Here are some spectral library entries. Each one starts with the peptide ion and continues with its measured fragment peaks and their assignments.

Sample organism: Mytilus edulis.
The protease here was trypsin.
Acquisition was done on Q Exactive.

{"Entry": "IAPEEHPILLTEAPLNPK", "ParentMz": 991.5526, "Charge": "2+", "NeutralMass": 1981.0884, "peak_mz": [147.112, 183.148, 211.144, 226.154, 227.102, 244.165, 270.109, 325.187, 341.181, 356.144, 358.208, 424.143, 465.207, 475.194, 493.201, 551.317, 568.346, 595.801, 639.381, 649.329, 677.327, 788.862, 822.415, 887.452, 899.487, 899.992, 935.505, 983.559, 1093.545, 1095.627, 1113.623, 1190.595, 1230.637, 1305.783, 1306.781, 1339.558, 1343.705, 1414.758, 1738.943, 1739.883], "intensity": [10.5, 25.1, 11.0, 20.0, 12.4, 68.7, 8.2, 26.5, 10.9, 30.9, 21.2, 8.2, 21.3, 8.7, 40.2, 8.6, 56.3, 27.5, 25.9, 26.3, 50.1, 9.5, 10.4, 10.7, 24.1, 45.5, 10.1, 9.5, 7.9, 10.1, 10.3, 29.0, 20.5, 98.9, 100.0, 21.5, 9.0, 24.3, 18.2, 22.2], "ion": ["y1", "internal PI-CO", "internal PI", "y2-H2O", "internal PE", "y2", "", "internal PLN", "y3-NH3", "internal PEE", "y3", "", "", "", "internal PEEH", "y5-NH3", "y5", "", "y6", "a6", "b6", "", "", "b8", "y16 2+", "y16 2+ isotope", "", "", "", "y10", "b10", "", "", "y12", "y12 isotope", "", "b12", "b13", "b16", ""]}
P(correct): 0.99